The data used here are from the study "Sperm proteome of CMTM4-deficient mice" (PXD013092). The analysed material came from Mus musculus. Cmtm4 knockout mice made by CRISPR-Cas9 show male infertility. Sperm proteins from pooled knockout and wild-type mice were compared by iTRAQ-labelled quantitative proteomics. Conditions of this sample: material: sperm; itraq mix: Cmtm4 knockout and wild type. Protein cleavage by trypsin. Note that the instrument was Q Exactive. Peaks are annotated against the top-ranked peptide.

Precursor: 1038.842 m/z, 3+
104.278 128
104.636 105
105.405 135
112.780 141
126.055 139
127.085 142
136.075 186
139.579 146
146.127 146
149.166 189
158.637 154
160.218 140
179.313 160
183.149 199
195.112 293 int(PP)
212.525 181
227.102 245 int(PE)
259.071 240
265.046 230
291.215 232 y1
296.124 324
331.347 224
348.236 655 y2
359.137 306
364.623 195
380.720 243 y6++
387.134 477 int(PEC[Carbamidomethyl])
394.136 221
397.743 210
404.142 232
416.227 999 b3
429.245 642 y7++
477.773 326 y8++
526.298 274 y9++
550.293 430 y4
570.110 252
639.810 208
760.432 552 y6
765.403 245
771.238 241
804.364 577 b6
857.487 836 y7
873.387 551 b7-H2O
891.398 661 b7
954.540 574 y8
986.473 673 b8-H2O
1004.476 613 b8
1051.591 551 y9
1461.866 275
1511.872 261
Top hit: [iTRAQ4plex]-GVDWSDSLPEC[Carbamidomethyl]VIATC[Carbamidomethyl]EPPPPISN[Deamidated]GK[iTRAQ4plex]
Estimated probability: 90%
Other candidates: none
PTMs: an iTRAQ 4-plex tag on the N-terminus, carbamidomethylation on C11, carbamidomethylation on C16, deamidation on N24 and an iTRAQ 4-plex tag on K26; Elemental formula: C130[13C]6H212N32[15N]2O45S2; Theoretical neutral mass: 3113.4929 Da; Species: Mus musculus; Residues the ladder does not order: G1-D3, W4-D6, P9-E17, P21-I22, S23-N24